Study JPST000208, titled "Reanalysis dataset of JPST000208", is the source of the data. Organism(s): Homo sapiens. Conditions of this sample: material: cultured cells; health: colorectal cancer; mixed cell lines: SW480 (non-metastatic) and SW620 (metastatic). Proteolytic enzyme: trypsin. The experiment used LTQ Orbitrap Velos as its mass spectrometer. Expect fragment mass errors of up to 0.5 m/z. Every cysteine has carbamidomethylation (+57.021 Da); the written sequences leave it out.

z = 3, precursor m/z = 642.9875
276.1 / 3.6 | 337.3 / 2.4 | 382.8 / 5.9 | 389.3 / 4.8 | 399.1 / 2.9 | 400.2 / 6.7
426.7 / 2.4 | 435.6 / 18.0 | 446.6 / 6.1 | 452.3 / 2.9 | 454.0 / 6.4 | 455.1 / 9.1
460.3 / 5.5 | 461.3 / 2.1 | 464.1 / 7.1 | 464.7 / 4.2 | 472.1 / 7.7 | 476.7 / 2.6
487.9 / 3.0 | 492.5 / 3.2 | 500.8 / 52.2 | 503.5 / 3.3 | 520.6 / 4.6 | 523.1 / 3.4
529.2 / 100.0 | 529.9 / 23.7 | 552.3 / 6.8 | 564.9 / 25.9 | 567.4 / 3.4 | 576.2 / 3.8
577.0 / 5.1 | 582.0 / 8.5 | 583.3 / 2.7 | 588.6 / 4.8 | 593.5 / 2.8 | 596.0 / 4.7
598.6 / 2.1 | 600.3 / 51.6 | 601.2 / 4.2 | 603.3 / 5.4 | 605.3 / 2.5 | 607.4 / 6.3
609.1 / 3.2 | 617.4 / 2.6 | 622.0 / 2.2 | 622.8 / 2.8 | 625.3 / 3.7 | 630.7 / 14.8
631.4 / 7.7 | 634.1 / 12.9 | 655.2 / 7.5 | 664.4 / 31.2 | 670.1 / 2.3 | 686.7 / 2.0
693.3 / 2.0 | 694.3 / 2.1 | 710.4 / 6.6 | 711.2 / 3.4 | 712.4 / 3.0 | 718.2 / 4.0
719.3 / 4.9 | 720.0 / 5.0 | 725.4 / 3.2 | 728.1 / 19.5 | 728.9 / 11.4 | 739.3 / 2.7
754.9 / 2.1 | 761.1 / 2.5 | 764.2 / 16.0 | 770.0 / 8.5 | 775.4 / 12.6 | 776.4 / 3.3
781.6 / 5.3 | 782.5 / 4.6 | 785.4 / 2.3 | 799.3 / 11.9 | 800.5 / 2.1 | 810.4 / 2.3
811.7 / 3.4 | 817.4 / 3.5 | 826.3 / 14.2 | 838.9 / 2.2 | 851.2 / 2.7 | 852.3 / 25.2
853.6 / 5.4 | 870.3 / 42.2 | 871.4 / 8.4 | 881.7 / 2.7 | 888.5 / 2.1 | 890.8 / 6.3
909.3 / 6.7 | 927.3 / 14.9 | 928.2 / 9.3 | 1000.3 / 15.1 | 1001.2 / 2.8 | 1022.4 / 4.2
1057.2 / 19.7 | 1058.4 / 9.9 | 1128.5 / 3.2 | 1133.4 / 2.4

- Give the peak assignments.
  y2 +EK	276.1
y3 +L	389.3
y4 +A	460.3
y6 +EE	718.2
y7 +G	775.4
y9 +PQ	1000.3
y9²⁺	500.8
y10 +G	1057.2
y10²⁺	529.2
y11 +A	1128.5
y11²⁺	564.9
y13²⁺ +QA	664.4
y15²⁺ +AQ	764.2
b5	472.1
b8 +QQA	799.3
b9 +A	870.3
b9²⁺	435.6
b10 +G	927.3
b16²⁺	770.0
b17²⁺ +L	826.3
b6-H2O	582.0
b9-H2O	852.3
b10-H2O²⁺ or b5-NH3	455.1
b6 or y12²⁺	600.3
b7 or y14²⁺	728.1
y4+i	461.3
y7+i	776.4
b8+i	800.5
b9+i	871.4
b10+i	928.2
y9+i	1001.2
y10+i	1058.4

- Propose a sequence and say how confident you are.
  EGTLAQQAAGPQGEEALEK - confident